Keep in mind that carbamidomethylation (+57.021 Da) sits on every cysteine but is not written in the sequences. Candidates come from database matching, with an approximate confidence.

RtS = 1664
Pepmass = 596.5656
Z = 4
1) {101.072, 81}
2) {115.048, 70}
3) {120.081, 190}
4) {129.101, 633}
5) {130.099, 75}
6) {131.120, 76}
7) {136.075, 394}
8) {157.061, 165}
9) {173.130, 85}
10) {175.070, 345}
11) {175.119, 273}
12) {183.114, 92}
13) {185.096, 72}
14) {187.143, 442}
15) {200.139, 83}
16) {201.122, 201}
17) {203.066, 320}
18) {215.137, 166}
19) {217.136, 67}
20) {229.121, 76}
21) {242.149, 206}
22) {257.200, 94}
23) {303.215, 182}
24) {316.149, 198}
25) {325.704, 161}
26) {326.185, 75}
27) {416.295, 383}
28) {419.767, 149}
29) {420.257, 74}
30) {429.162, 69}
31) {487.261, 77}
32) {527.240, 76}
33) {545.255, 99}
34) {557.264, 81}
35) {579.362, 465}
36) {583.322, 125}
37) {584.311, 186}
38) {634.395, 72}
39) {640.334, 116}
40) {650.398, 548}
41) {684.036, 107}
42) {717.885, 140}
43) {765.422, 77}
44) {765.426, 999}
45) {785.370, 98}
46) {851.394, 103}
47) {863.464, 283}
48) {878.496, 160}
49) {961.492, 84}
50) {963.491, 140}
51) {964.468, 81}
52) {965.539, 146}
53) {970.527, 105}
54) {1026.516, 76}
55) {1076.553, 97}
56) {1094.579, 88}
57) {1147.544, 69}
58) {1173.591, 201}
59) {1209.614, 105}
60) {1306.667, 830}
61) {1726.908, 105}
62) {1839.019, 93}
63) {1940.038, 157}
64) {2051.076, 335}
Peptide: SDLQTIYKKPDESIDAYIKR [99%]
PTMs: none
Elemental formula: C106H171N27O35
Theoretical neutral mass: 2382.2431 Da
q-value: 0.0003
Observed mass: 2382.233 Da
Order taken from the database: S1-D2, Y7-K8
Fragment ions: 101.072 Q immonium, 136.075 Y immonium, 173.130 internal SI-CO, 175.070 a(2)+, 175.119 y(1)+, 183.114 internal SI-H2O, 187.143 internal TI-CO, 200.139 y(3)-NH3++, 201.122 internal SI, 203.066 b(2)+, 215.137 internal TI, 242.149 internal LQ, 303.215 y(2)+, 316.149 b(3)+, 325.704 y(5)++, 416.295 y(3)+, 429.162 internal PDES, 527.240 b(5)-H2O+, 545.255 b(5)+, 579.362 y(4)+, 640.334 b(6)-H2O+, 650.398 y(5)+, 717.885 y(12)++, 765.426 y(6)+, 863.464 y(14)++, 878.496 y(7)+, 965.539 y(8)+, 970.527 y(16)++, 1094.579 y(9)+, 1209.614 y(10)+, 1306.667 y(11)+, 1839.019 y(15)+, 1940.038 y(16)+, 2051.076 y(17)-NH3+

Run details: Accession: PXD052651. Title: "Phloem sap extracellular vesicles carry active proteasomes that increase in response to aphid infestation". The sample under study is from Cucumis melo var. momordica. Enzymatic digestion was performed using trypsin. Instrument for these spectra: TripleTOF 5600.